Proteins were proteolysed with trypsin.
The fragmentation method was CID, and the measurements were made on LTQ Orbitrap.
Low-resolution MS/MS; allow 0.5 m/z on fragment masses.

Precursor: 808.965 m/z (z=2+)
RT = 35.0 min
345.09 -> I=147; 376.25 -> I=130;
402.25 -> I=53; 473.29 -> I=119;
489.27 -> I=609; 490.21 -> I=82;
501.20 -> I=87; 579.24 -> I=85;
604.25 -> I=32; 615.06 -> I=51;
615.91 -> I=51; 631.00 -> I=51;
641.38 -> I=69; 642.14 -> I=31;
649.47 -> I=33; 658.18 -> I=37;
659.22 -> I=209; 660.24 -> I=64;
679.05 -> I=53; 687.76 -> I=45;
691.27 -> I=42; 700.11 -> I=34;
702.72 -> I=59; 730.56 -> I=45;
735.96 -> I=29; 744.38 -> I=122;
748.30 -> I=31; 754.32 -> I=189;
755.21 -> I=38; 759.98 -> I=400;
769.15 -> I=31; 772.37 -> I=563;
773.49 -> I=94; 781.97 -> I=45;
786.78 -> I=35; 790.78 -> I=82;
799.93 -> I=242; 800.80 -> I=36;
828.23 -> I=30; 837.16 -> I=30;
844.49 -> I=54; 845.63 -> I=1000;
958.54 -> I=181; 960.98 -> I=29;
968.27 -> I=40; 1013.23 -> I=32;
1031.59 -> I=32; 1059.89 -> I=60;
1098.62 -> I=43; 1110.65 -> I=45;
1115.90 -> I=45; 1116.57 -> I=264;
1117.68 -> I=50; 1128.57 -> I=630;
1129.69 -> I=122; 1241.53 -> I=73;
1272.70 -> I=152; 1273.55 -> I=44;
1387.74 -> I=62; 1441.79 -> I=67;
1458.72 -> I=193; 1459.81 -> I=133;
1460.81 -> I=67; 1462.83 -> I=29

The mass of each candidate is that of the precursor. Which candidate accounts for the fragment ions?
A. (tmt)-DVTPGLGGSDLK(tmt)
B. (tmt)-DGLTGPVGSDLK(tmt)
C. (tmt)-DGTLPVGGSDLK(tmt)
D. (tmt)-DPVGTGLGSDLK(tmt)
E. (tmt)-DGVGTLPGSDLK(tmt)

E. Number of matched b and y ions: 11 for A, 13 for B, 13 for C, 10 for D and 18 for E.

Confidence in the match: 99%
Peak annotations: 845.63 = y6, 1128.57 = b10, 489.27 = y2, 772.37 = b6, 1116.57 = y9, 799.93 = precursor-H2O²⁺, 659.22 = b5, 754.32 = b6-H2O, 958.54 = y7, 1272.70 = y11, 345.09 = b1, 376.25 = y1, 744.38 = a6, 1129.69 = b10 iso1, 473.29 = a3, 773.49 = b6 iso1, 501.20 = b3, 490.21 = y2 iso1, 1241.53 = b11, 641.38 = b5-H2O, 660.24 = b5 iso1, 402.25 = b2, 1117.68 = y9 iso1, 1273.55 = y11 iso1, 1098.62 = y9-H2O, 691.27 = y4, 755.21 = b6-H2O iso1, 604.25 = y3, 748.30 = y5